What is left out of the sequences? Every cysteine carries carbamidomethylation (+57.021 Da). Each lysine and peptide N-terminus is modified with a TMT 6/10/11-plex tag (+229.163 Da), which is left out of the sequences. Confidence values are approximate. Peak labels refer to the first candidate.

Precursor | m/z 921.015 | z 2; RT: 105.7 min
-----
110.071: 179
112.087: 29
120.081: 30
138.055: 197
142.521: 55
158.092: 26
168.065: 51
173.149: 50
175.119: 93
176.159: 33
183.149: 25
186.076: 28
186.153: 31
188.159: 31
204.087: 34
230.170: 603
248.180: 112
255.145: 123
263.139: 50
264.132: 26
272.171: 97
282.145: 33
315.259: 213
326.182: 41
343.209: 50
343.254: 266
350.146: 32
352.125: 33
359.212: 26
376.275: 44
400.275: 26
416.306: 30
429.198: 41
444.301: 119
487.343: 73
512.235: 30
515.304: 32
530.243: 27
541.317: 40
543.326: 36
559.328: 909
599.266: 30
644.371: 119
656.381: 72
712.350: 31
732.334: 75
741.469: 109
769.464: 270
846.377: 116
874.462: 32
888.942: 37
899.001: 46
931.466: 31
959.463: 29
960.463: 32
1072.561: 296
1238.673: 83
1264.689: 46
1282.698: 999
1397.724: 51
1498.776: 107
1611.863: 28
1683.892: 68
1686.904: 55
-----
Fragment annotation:
m/z 112.09: imm(R-NH3)
m/z 158.09: y1-NH3
m/z 175.12: y1
m/z 230.17: tag ion
m/z 255.15: y2-NH3
m/z 272.17: y2
m/z 315.26: a1
m/z 326.18: y3-NH3
m/z 343.21: y3
m/z 343.25: b1
m/z 416.31: a2
m/z 429.20: PTTE internal
m/z 444.30: b2
m/z 530.24: PTTET internal
m/z 541.32: b3-H2O
m/z 543.33: y5
m/z 559.33: b3
m/z 644.37: y6
m/z 656.38: b4
m/z 741.47: a5
m/z 769.46: b5
m/z 874.46: y8
m/z 1072.56: y10
m/z 1264.69: y12-H2O
m/z 1282.70: y12
m/z 1397.72: y13
m/z 1498.78: y14
Candidate: LTDPIPTTETSIAPR
ID confidence: confident
Elemental formula: C78[13C]4H138N19[15N]O27; Calculated mass: 1840.0145 Da; Backbone bonds with an ion: 11 of 14; Protein's organism: Mus musculus; Order not shown by the fragments: P6-T7, T8-E9, S11-I12

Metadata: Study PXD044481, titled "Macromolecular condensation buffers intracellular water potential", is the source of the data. Sample from Mus musculus. Proteolysis was carried out with trypsin. MS2 spectra: HCD, acquired on Q Exactive.